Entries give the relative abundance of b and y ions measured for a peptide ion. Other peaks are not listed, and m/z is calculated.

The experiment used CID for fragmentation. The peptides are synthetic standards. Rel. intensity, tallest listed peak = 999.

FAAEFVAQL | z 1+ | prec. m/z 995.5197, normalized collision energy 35
mz=419.193 | intensity=40 | annotation=b4
mz=566.261 | intensity=100 | annotation=b5
mz=577.334 | intensity=40 | annotation=y5
mz=665.329 | intensity=490 | annotation=b6
mz=706.377 | intensity=30 | annotation=y6
mz=736.366 | intensity=480 | annotation=b7
mz=777.414 | intensity=40 | annotation=y7
mz=864.425 | intensity=999 | annotation=b8

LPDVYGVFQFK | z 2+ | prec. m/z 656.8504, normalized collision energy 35
mz=211.144 | intensity=30 | annotation=b2
mz=294.181 | intensity=110 | annotation=y2
mz=326.171 | intensity=120 | annotation=b3
mz=422.240 | intensity=60 | annotation=y3
mz=425.239 | intensity=160 | annotation=b4
mz=444.734 | intensity=30 | annotation=y7++
mz=551.782 | intensity=10 | annotation=y9++
mz=569.308 | intensity=300 | annotation=y4
mz=588.303 | intensity=140 | annotation=b5
mz=600.308 | intensity=999 | annotation=y10++
mz=645.324 | intensity=30 | annotation=b6
mz=668.377 | intensity=60 | annotation=y5
mz=725.398 | intensity=519 | annotation=y6
mz=744.393 | intensity=130 | annotation=b7
mz=888.461 | intensity=739 | annotation=y7
mz=891.461 | intensity=50 | annotation=b8
mz=987.530 | intensity=150 | annotation=y8
mz=1019.520 | intensity=110 | annotation=b9
mz=1102.557 | intensity=240 | annotation=y9
mz=1166.588 | intensity=50 | annotation=b10
mz=1199.609 | intensity=60 | annotation=y10

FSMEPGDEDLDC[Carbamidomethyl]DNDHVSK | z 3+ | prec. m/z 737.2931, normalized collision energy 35
mz=235.108 | intensity=20 | annotation=b2
mz=470.272 | intensity=10 | annotation=y4
mz=487.703 | intensity=10 | annotation=y8++
mz=495.191 | intensity=120 | annotation=b4
mz=601.759 | intensity=10 | annotation=y10++
mz=659.272 | intensity=60 | annotation=y11++
mz=699.342 | intensity=10 | annotation=y6
mz=809.818 | intensity=30 | annotation=y14++
mz=858.344 | intensity=999 | annotation=y15++
mz=922.866 | intensity=110 | annotation=y16++
mz=974.400 | intensity=20 | annotation=y8
mz=988.867 | intensity=460 | annotation=b17++
mz=1032.383 | intensity=70 | annotation=b18++

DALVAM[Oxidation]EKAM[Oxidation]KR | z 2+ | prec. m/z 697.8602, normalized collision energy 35
mz=300.155 | intensity=377 | annotation=b3
mz=303.214 | intensity=65 | annotation=y2
mz=399.224 | intensity=180 | annotation=b4
mz=450.249 | intensity=131 | annotation=y3
mz=463.233 | intensity=98 | annotation=y7++
mz=470.261 | intensity=98 | annotation=b5
mz=498.752 | intensity=311 | annotation=y8++
mz=521.286 | intensity=360 | annotation=y4
mz=548.286 | intensity=328 | annotation=y9++
mz=604.828 | intensity=295 | annotation=y10++
mz=610.804 | intensity=33 | annotation=b11++
mz=617.296 | intensity=82 | annotation=b6
mz=640.347 | intensity=999 | annotation=y11++
mz=649.381 | intensity=459 | annotation=y5
mz=746.339 | intensity=82 | annotation=b7
mz=778.424 | intensity=246 | annotation=y6
mz=874.434 | intensity=65 | annotation=b8
mz=925.459 | intensity=262 | annotation=y7
mz=945.471 | intensity=147 | annotation=b9
mz=996.497 | intensity=573 | annotation=y8
mz=1092.506 | intensity=115 | annotation=b10
mz=1095.565 | intensity=131 | annotation=y9
mz=1220.601 | intensity=328 | annotation=b11

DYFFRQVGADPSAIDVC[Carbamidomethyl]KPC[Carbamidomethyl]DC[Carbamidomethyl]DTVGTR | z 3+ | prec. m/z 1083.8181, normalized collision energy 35
mz=533.304 | intensity=110 | annotation=y5
mz=590.740 | intensity=30 | annotation=y10++
mz=648.331 | intensity=20 | annotation=y6
mz=654.787 | intensity=30 | annotation=y11++
mz=727.839 | intensity=30 | annotation=b13++
mz=729.336 | intensity=30 | annotation=b5
mz=734.802 | intensity=30 | annotation=y12++
mz=784.337 | intensity=120 | annotation=y13++
mz=808.362 | intensity=160 | annotation=y7
mz=841.850 | intensity=60 | annotation=y14++
mz=857.394 | intensity=30 | annotation=b6
mz=898.392 | intensity=20 | annotation=y15++
mz=923.389 | intensity=30 | annotation=y8
mz=933.911 | intensity=30 | annotation=y16++
mz=956.462 | intensity=80 | annotation=b7
mz=971.444 | intensity=20 | annotation=b17++
mz=1013.484 | intensity=30 | annotation=b8
mz=1025.953 | intensity=999 | annotation=y18++
mz=1035.491 | intensity=30 | annotation=b18++
mz=1147.496 | intensity=30 | annotation=y21++
mz=1164.033 | intensity=30 | annotation=b20++
mz=1180.472 | intensity=649 | annotation=y10
mz=1199.548 | intensity=809 | annotation=b10
mz=1221.546 | intensity=130 | annotation=b21++
mz=1301.562 | intensity=20 | annotation=b22++
mz=1308.567 | intensity=80 | annotation=y11
mz=1359.075 | intensity=90 | annotation=b23++
mz=1383.633 | intensity=20 | annotation=b12
mz=1454.670 | intensity=30 | annotation=b13
mz=1459.133 | intensity=10 | annotation=b25++
mz=1468.598 | intensity=80 | annotation=y12
mz=1567.666 | intensity=80 | annotation=y13
mz=1682.781 | intensity=130 | annotation=b15
mz=1781.849 | intensity=60 | annotation=b16
mz=1941.880 | intensity=20 | annotation=b17

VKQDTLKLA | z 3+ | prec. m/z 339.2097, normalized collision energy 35
mz=203.139 | intensity=30 | annotation=y2
mz=222.663 | intensity=70 | annotation=y4++
mz=228.171 | intensity=50 | annotation=b2
mz=236.132 | intensity=260 | annotation=b4++
mz=273.186 | intensity=320 | annotation=y5++
mz=286.656 | intensity=500 | annotation=b5++
mz=330.700 | intensity=140 | annotation=y6++
mz=331.234 | intensity=320 | annotation=y3
mz=356.229 | intensity=30 | annotation=b3
mz=394.729 | intensity=130 | annotation=y7++
mz=407.245 | intensity=80 | annotation=b7++
mz=444.318 | intensity=809 | annotation=y4
mz=458.777 | intensity=999 | annotation=y8++
mz=463.787 | intensity=460 | annotation=b8++
mz=471.256 | intensity=80 | annotation=b4
mz=545.366 | intensity=150 | annotation=y5
mz=572.304 | intensity=50 | annotation=b5
mz=685.388 | intensity=10 | annotation=b6

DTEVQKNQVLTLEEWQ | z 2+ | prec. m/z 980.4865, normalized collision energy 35
mz=333.156 | intensity=190 | annotation=y2
mz=346.124 | intensity=30 | annotation=b3
mz=445.193 | intensity=110 | annotation=b4
mz=462.198 | intensity=80 | annotation=y3
mz=573.251 | intensity=110 | annotation=b5
mz=591.241 | intensity=220 | annotation=y4
mz=685.370 | intensity=40 | annotation=b12++
mz=694.364 | intensity=30 | annotation=y11++
mz=701.346 | intensity=40 | annotation=b6
mz=704.325 | intensity=380 | annotation=y5
mz=749.891 | intensity=110 | annotation=b13++
mz=758.394 | intensity=110 | annotation=y12++
mz=805.373 | intensity=889 | annotation=y6
mz=807.928 | intensity=100 | annotation=y13++
mz=814.412 | intensity=300 | annotation=b14++
mz=815.389 | intensity=90 | annotation=b7
mz=872.449 | intensity=40 | annotation=y14++
mz=907.452 | intensity=599 | annotation=b15++
mz=918.457 | intensity=829 | annotation=y7
mz=922.973 | intensity=60 | annotation=y15++
mz=943.448 | intensity=270 | annotation=b8
mz=1017.525 | intensity=160 | annotation=y8
mz=1042.516 | intensity=829 | annotation=b9
mz=1145.584 | intensity=50 | annotation=y9
mz=1155.600 | intensity=999 | annotation=b10
mz=1256.648 | intensity=559 | annotation=b11
mz=1259.627 | intensity=100 | annotation=y10
mz=1369.732 | intensity=709 | annotation=b12
mz=1387.722 | intensity=130 | annotation=y11
mz=1498.775 | intensity=370 | annotation=b13
mz=1515.780 | intensity=60 | annotation=y12
mz=1627.817 | intensity=330 | annotation=b14
mz=1813.897 | intensity=50 | annotation=b15